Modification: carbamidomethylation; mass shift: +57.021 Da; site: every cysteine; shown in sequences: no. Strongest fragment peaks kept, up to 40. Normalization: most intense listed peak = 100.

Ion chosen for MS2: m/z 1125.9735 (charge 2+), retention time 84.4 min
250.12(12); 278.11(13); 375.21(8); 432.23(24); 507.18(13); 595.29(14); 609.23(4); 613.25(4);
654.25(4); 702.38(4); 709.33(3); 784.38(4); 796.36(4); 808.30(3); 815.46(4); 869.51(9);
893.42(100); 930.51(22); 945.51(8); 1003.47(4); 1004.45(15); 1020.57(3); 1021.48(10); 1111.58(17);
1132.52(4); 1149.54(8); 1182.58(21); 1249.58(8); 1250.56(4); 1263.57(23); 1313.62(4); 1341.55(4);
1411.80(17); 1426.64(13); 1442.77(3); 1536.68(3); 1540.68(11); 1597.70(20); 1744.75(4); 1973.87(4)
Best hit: NYNDFGNYNQQPSNYGPMK
Confidence: 0.99
Mods: none
Elemental formula: C98H135N27O33S
Theoretical neutral mass: 2249.9436 Da
Taxon: Homo sapiens
Neutral mass: 2249.932 Da
Order taken from the database: N1-Y2, N3-D4, P17-K19
Matched peaks:
375.21  y3
432.23  y4
595.29  y5
709.33  y6
796.36  y7
893.42  y8
1021.48  y9
1149.54  y10
1263.57  y11
1426.64  y12
1540.68  y13
1597.70  y14
278.11  b2
507.18  b4
654.25  b5
1003.47  y9-H2O
1004.45  y9-NH3
1132.52  y10-NH3
250.12  a2

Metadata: Species of origin: Homo sapiens. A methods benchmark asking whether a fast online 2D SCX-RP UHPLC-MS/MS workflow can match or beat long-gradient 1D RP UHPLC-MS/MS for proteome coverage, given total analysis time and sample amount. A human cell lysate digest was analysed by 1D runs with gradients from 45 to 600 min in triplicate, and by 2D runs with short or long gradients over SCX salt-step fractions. The data were collected using HCD fragmentation.